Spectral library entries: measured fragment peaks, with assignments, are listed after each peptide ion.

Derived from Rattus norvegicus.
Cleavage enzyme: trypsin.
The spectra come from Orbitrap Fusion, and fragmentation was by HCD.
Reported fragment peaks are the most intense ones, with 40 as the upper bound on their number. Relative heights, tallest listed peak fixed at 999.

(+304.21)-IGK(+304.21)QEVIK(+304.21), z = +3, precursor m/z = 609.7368
120.081	177	?
136.076	351	?
156.077	189	?
175.119	417	?
175.156	145	?
212.480	675	?
230.170	798	?
276.065	236	?
305.214	728	tag ion
323.225	264	?
388.288	212	?
390.303	392	a1
392.246	202	?
418.298	549	b1
451.320	999	y1
458.308	331	?
463.283	172	?
564.404	391	y2
582.358	161	?
582.865	297	b5++
587.350	252	?
595.294	141	?
632.401	187	b6++
663.472	185	y3
688.400	492	?
710.322	607	?
787.468	225	?
792.516	163	y4
807.374	149	?
835.034	339	?
836.035	521	?
858.505	157	?
1008.597	163	?
1106.667	153	?
1107.665	170	?
1218.750	159	?
1220.750	159	?
1510.933	359	?
1512.940	316	?
1514.935	438	?
ID confidence: secure, 98%

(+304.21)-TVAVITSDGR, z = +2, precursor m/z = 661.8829
158.092	110	y1-NH3
172.108	40	?
173.092	24	?
175.119	91	y1
198.087	21	?
212.542	57	?
212.549	26	?
215.114	89	y2-NH3
230.170	68	?
232.140	999	y2
233.180	31	?
305.214	51	tag ion
330.141	30	y3-NH3
347.167	23	y3
362.236	34	?
378.267	28	a1
388.251	26	?
406.262	135	b1
451.320	60	?
477.335	31	a2
505.330	106	b2
518.221	23	y5-NH3
535.247	41	y5
576.367	240	b3
647.441	28	a4
648.331	35	y6
675.436	232	b4
747.399	34	y7
788.519	58	b5
818.437	45	y8
917.505	44	y9
1144.603	34	?
1148.617	27	?
1149.620	34	?
1150.620	46	?
1161.622	110	?
1162.623	226	?
1165.632	90	?
1166.636	133	?
1167.640	222	?
ID confidence: secure, 99%